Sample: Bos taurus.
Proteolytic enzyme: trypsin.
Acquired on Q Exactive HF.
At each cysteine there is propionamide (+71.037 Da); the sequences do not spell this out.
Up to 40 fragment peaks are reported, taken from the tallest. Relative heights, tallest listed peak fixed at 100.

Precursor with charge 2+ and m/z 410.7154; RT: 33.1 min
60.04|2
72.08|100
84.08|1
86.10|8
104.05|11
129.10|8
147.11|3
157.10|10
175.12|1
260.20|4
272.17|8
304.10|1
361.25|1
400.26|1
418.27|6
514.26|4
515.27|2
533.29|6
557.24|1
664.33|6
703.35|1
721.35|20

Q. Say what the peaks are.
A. 147.11 = y1+ | 260.20 = y2+ | 361.25 = y3+ | 418.27 = y4+ | 533.29 = y5+ | 664.33 = y6+ | 721.35 = y7+ | 157.10 = b2+ | 400.26 = y4-H2O+ | 703.35 = y7-H2O+ | 129.10 = a2+ | 304.10 = internal-GMD | 72.08 = imm(V) | 84.08 = imm(K-NH3) | 86.10 = imm(L/I) | 104.05 = imm(M)

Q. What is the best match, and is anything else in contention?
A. VGMDGTLK - 0.99

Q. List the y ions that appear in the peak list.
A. y1, y2, y3, y4, y5, y6 and y7.

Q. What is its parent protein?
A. Low-density lipoprotein receptor-related protein 2 (LRP2, F1N6H1), residues 3345 to 3352.

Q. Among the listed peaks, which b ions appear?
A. b2.